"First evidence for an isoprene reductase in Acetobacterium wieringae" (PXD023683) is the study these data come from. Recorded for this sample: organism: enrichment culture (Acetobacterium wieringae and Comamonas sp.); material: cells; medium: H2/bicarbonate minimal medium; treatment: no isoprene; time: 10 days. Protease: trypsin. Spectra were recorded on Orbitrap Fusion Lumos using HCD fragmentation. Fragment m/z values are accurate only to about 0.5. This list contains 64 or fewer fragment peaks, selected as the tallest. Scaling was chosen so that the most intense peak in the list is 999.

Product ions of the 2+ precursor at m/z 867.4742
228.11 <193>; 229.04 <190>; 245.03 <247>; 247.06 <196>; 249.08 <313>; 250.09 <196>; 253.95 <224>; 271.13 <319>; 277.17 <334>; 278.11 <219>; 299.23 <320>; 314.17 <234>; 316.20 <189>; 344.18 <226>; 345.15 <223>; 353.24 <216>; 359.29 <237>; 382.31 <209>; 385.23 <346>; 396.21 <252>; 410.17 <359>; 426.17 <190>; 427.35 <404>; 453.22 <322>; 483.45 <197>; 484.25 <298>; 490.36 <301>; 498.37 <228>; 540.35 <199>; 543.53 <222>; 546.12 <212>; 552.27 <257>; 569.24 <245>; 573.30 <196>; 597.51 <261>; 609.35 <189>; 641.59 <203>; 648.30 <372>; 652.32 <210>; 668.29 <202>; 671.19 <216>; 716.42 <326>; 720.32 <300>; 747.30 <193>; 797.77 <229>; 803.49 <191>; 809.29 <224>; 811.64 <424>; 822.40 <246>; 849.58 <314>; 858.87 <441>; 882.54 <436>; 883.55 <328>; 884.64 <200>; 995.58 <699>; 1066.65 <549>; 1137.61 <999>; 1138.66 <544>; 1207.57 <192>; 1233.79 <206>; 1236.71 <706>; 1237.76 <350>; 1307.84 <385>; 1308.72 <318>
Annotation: 490.36 (y4+), 648.30 (y6+ +GT), 882.54 (y8+ +AY), 995.58 (y9+ +L), 1066.65 (y10+ +A), 1137.61 (y11+ +A), 1236.71 (y12+ +V), 1307.84 (y13+ +A), 228.11 (b3+ +IGG), 299.23 (b4+ +A), 427.35 (b5+ +Q), 498.37 (b6+ +A), 597.51 (b7+ +V), 668.29 (b8+ +A), 573.30 (y5-H2O+), 410.17 (b5-NH3+), 858.87 (parent-H2O++), 1138.66 (y11+ isotope), 1237.76 (y12+ isotope), 1308.72 (y13+ isotope)
First choice: IGGAQAVAALAYGTETIK
Conf.: 99%
Alternatives: none found
Calculated monoisotopic mass: 1732.9359 Da
Precursor error: -1.2 ppm
Cleavages seen: 10 of 17
Order taken from the database: I1-G3, A11-Y12, G13-T14, E15-K18